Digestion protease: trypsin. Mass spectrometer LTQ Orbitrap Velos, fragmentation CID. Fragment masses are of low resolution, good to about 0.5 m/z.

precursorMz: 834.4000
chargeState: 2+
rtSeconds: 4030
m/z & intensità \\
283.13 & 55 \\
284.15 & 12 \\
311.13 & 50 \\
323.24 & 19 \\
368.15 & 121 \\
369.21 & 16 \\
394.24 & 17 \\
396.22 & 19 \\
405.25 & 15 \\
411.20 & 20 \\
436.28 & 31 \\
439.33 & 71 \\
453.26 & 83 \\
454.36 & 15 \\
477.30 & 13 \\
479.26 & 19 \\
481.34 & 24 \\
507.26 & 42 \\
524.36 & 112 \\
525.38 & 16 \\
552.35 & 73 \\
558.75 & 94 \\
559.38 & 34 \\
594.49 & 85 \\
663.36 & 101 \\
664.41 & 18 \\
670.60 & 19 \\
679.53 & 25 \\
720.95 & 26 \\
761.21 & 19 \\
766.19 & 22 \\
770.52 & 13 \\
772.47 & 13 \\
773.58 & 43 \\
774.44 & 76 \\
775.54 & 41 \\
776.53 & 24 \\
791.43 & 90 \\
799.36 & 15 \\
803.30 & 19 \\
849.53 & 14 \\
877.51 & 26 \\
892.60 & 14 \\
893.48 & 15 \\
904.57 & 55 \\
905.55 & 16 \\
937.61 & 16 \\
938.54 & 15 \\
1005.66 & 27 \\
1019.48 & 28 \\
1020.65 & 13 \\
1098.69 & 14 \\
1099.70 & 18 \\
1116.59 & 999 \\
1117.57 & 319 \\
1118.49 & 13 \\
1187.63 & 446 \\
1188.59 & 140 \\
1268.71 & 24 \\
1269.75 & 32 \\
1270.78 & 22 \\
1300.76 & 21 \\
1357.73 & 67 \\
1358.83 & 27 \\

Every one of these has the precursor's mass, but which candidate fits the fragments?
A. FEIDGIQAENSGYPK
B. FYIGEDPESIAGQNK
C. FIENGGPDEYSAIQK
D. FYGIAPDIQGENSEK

D fits best. A count of matched b and y ions gives 3 for A, 7 for B, 3 for C and 20 for D.

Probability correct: 0.99
Peaks accounted for:
477.30 → y4
663.36 → y6
791.43 → y7
904.57 → y8
1019.48 → y9
1116.59 → y10
558.75 → y10^2
1187.63 → y11
594.49 → y11^2
1300.76 → y12
1357.73 → y13
679.53 → y13^2
311.13 → b2
368.15 → b3
481.34 → b4
552.35 → b5
877.51 → b8
1005.66 → b9
774.44 → y7-NH3
283.13 → a2
453.26 → a4
524.36 → a5
369.21 → b3 13C
664.41 → y6 13C
775.54 → y7-NH3 13C
905.55 → y8 13C
1020.65 → y9 13C
1117.57 → y10 13C
1188.59 → y11 13C
1358.83 → y13 13C